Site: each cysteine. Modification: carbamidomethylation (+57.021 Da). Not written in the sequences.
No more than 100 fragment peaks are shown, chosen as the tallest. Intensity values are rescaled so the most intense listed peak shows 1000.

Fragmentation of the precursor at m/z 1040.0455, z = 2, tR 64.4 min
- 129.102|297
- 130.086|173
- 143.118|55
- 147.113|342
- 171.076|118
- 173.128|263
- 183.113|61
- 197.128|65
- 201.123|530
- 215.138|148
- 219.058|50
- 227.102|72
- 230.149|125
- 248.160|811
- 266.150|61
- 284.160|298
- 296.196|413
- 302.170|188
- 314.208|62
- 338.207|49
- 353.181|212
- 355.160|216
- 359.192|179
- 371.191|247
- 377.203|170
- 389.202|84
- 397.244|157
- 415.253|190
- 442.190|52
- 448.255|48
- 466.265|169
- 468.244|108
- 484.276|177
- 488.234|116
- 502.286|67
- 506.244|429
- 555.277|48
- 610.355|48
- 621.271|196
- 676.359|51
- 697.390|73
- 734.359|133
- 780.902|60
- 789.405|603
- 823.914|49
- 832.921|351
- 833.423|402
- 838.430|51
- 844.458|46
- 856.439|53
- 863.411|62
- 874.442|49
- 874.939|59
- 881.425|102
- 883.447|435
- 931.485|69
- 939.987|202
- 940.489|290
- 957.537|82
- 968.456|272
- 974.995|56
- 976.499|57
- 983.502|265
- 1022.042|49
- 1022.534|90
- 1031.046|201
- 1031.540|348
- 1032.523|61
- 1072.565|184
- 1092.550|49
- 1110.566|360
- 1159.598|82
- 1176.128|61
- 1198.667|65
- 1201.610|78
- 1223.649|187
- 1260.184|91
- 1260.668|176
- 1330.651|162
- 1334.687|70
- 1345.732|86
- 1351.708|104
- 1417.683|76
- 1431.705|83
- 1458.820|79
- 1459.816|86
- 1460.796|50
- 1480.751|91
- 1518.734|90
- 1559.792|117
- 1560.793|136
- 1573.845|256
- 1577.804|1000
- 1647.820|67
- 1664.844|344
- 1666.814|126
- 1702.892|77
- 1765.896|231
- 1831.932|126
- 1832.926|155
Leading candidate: ISITSPEQIK(+14.02)SFLDEETK, probability 90%
Modified residues: methylation on K10
Elemental formula: C92H151N21O33
Monoisotopic mass: 2078.0783 Da
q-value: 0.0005
Residues whose order the peaks leave open: none
Annotation:
ion	m/z
y(1)-H2O	129.102
y(1)-NH3	130.086
y(1)	147.113
a(2)	173.128
b(2)-H2O	183.113
internal IT-H2O	197.128
b(2)	201.123
internal IT	215.138
internal PE	227.102
y(2)-H2O	230.149
y(2)	248.160
internal SIT-H2O	284.160
b(3)-H2O	296.196
internal SIT	302.170
b(3)	314.208
internal EQI-H2O	353.181
internal PEQ	355.160
y(3)-H2O	359.192
internal EQI	371.191
y(3)	377.203
internal SITS	389.202
b(4)-H2O	397.244
b(4)	415.253
internal SPEQ	442.190
internal PEQI	468.244
b(5)-H2O	484.276
y(4)-H2O	488.234
b(5)	502.286
y(4)	506.244
internal PEQIK(+14.02)	610.355
y(5)	621.271
y(11)++	676.359
internal PEQIK(+14.02)S	697.390
y(6)	734.359
y(13)++	789.405
y(14)-H2O++	823.914
y(14)++	832.921
y(14)++ M+1	833.423
b(8)-H2O	838.430
b(8)	856.439
y(7)-H2O	863.411
y(15)-H2O++	874.442
y(15)-NH3++	874.939
y(7)	881.425
y(15)++	883.447
y(16)++	939.987
y(16)++ M+1	940.489
y(8)	968.456
y(17)-NH3++	974.995
y(17)++	983.502
precursor-H2O++	1031.046
precursor-NH3++	1031.540
y(9)-H2O	1092.550
y(9)	1110.566
b(11)	1198.667
y(10)	1223.649
y(11)-NH3	1334.687
b(12)	1345.732
y(11)	1351.708
b(13)	1458.820
b(13) M+1	1459.816
y(12)	1480.751
y(13)-H2O	1559.792
y(13)-H2O M+1	1560.793
b(14)	1573.845
y(13)	1577.804
y(14)-NH3	1647.820
y(14)	1664.844
b(15)	1702.892
y(15)	1765.896
b(16)	1831.932
b(16) M+1	1832.926

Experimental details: Conditions of this sample: organism: Metallosphaera javensis; material: whole cells; treatment: none (host monoculture). The protease here was trypsin. Which instrument and fragmentation? Orbitrap Exploris 480 and HCD.